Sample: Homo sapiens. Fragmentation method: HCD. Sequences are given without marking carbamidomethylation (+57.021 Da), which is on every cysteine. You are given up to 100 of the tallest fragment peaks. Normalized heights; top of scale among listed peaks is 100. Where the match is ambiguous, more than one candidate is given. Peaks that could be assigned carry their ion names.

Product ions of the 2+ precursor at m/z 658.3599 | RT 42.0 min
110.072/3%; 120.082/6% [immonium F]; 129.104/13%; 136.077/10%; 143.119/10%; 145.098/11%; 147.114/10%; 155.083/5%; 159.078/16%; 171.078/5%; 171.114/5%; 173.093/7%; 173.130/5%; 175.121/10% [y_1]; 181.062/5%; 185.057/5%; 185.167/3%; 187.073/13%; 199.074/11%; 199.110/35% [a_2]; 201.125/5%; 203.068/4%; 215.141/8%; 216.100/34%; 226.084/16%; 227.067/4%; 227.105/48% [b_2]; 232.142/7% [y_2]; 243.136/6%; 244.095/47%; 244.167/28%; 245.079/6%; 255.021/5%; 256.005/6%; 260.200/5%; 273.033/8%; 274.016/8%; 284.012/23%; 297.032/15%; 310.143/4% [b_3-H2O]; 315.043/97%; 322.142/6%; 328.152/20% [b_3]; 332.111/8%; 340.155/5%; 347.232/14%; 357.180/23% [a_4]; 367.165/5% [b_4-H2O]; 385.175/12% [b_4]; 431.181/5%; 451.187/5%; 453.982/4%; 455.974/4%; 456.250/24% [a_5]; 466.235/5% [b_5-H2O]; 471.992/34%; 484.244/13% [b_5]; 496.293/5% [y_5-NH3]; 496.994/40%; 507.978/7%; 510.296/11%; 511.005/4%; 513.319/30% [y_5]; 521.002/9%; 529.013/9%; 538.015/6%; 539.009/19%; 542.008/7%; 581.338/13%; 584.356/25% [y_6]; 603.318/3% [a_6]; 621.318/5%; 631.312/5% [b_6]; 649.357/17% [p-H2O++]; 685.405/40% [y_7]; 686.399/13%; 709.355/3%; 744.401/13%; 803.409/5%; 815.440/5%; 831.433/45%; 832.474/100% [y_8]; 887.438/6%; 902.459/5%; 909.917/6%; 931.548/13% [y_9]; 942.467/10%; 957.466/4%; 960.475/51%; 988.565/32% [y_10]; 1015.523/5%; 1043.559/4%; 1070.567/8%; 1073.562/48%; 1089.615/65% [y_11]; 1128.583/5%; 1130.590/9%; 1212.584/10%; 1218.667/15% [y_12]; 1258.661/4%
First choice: PETGVFTAPLAGR
Estimated probability: 99%
Competing matches: none found
Modifications: none | Chemical formula: C59H94N16O18 | Mass error: +9.1 ppm | Source protein: EMILIN-1 (EMILIN1, Q9Y6C2) | Protein's organism: Homo sapiens | Observed mass: 1314.705 Da | Residues whose order the peaks leave open: P9-A11